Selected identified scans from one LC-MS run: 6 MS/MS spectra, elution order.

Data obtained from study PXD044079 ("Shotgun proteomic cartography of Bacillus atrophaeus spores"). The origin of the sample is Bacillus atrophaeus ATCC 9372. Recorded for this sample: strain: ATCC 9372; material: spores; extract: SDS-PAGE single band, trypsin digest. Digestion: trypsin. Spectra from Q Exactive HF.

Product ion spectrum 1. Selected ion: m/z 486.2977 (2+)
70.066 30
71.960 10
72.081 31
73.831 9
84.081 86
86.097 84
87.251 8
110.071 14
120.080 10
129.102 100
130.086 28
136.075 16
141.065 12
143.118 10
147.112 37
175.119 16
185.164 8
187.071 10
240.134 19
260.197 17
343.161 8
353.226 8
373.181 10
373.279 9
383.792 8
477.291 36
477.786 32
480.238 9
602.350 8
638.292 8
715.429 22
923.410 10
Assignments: 147.112 is y(1), 260.197 is y(2), 373.279 is y(3), 602.350 is y(5), 715.429 is y(6), 129.102 is y(1)-H2O, 130.086 is y(1)-NH3, 240.134 is b(2)-NH3, 477.291 is p-H2O++, 477.786 is p-NH3++, 343.161 is int(IND), 84.081 is Imm-K-NH3, 86.097 is Imm-L/I
Top candidate: QKINDILK
Probability: 99%
Calculated mass: 970.5811 Da
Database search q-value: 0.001

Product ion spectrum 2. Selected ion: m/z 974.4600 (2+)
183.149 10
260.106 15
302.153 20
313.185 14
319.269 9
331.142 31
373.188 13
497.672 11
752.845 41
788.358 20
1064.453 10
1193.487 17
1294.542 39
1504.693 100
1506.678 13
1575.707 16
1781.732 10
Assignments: 1064.453 is y(8), 1193.487 is y(9), 1294.542 is y(10), 1504.693 is y(12), 752.845 is y(12)++, 1575.707 is y(13), 788.358 is y(13)++, 302.153 is b(3), 373.188 is b(4), 331.142 is int(MGAA)
Top candidate: IMGAAPITEEEENEMKR
Probability: 90%
Calculated mass: 1946.9078 Da
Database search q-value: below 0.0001

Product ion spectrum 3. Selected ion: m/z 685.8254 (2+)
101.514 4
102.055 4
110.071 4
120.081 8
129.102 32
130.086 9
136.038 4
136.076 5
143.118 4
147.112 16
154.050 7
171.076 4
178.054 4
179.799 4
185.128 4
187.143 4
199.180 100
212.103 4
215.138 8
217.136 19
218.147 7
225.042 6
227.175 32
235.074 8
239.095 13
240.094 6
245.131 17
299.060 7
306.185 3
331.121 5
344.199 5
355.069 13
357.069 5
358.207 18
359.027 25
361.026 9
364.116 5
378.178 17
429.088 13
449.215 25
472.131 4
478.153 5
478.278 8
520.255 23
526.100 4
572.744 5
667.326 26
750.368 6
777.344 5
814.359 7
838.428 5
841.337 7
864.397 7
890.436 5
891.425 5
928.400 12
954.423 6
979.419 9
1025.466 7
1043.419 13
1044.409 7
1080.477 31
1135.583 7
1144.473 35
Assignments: 147.112 is y(1), 218.147 is y(2), 378.178 is y(3), 449.215 is y(4), 520.255 is y(5), 667.326 is y(6), 814.359 is y(7), 928.400 is y(8), 1043.419 is y(9), 1144.473 is y(10), 572.744 is y(10)++, 227.175 is b(2), 129.102 is y(1)-H2O, 130.086 is y(1)-NH3, 864.397 is y(8)-CH4SO, 1080.477 is y(10)-CH4SO, 199.180 is a(2), 187.143 is int(IT-CO), 215.138 is int(IT), 120.081 is Imm-F
Top candidate: LITDNM[Oxidation]FAAC[Carbamidomethyl]AK
Probability: 99%
Calculated mass: 1369.6370 Da
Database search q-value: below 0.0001

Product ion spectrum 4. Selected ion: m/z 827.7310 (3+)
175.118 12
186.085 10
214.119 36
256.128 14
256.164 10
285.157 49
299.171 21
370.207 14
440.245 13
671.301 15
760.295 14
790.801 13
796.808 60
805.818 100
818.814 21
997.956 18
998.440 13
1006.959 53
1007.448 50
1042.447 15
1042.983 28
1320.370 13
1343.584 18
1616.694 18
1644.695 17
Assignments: 671.301 is y(5), 1343.584 is y(11), 1644.695 is y(14), 1006.959 is y(18)++, 214.119 is b(2), 285.157 is b(3), 997.956 is y(18)-H2O++, 998.440 is y(18)-NH3++, 256.128 is int(PGT), 256.164 is int(ALA), 299.171 is int(NAL), 370.207 is int(NALA)
Top candidate: VNALAPGTIATESNDDLQEEEHK
Probability: 90%
Calculated mass: 2480.1667 Da
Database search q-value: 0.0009

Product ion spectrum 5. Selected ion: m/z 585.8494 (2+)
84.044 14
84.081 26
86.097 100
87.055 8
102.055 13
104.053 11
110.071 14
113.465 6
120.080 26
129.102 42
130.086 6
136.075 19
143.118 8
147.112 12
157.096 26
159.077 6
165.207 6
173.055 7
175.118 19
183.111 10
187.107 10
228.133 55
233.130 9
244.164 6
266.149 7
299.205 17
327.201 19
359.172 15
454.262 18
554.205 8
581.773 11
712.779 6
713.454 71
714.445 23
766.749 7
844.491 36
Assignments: 147.112 is y(1), 713.454 is y(7), 844.491 is y(8), 157.096 is b(2), 228.133 is b(3), 327.201 is b(4), 130.086 is y(1)-NH3, 129.102 is a(2), 299.205 is a(4), 359.172 is int(GAVM), 454.262 is int(PSGLV), 84.081 is Imm-K-NH3, 86.097 is Imm-L/I, 104.053 is Imm-M
Top candidate: VGAVMPSGLVIK
Probability: 90%
Calculated mass: 1169.6842 Da
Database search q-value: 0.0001

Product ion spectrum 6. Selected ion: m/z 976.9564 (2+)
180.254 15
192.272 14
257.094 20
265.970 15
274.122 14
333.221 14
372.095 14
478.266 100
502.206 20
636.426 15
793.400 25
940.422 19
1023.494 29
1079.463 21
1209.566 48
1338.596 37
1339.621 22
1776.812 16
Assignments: 478.266 is y(4), 793.400 is y(7), 1023.494 is y(9), 1209.566 is y(10), 1338.596 is y(11), 274.122 is b(2), 502.206 is b(4)
Top candidate: IC[Carbamidomethyl]NNLEWTETVDPYAK
Probability: 90%
Calculated mass: 1951.8986 Da
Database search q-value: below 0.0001